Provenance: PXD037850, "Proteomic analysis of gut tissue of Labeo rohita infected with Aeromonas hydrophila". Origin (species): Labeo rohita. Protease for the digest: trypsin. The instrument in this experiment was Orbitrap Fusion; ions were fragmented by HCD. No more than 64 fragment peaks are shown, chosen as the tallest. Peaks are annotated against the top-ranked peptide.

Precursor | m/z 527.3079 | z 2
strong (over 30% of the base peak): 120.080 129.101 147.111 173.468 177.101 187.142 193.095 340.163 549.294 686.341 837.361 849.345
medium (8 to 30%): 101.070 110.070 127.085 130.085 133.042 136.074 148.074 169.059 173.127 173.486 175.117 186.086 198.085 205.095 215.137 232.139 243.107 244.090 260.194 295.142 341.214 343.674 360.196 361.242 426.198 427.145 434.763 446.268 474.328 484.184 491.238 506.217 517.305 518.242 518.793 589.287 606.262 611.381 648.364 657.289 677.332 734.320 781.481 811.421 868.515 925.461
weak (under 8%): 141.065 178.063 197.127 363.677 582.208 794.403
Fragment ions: 147.11 -> y1 | 260.19 -> y2 | 361.24 -> y3 | 474.33 -> y4 | 611.38 -> y5 | 781.48 -> y7 | 868.52 -> y8 | 434.76 -> y8 2+ | 186.09 -> b2 | 794.40 -> b8 | 129.10 -> y1-H2O | 130.09 -> y1-NH3 | 169.06 -> b2-NH3 | 426.20 -> b5-NH3 | 518.79 -> p-NH3 2+ | 110.07 -> imm(H)
Interpretation: ANSGLHITIK
Probability: 0.99
Other contenders: none in contention
Calculated monoisotopic mass: 1052.5978 Da; Explained intensity: 20%; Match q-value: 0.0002; Neutral mass: 1052.601 Da; Order taken from the database: A1-N2, G4-L5
Another precursor seems to contribute: GFDQDMANR, charge 2, m/z 527.23; its peaks: 175.12 -> y1 | 205.10 -> b2 | 360.20 -> y3 | 491.24 -> y4 | 606.26 -> y5 | 734.32 -> y6 | 849.35 -> y7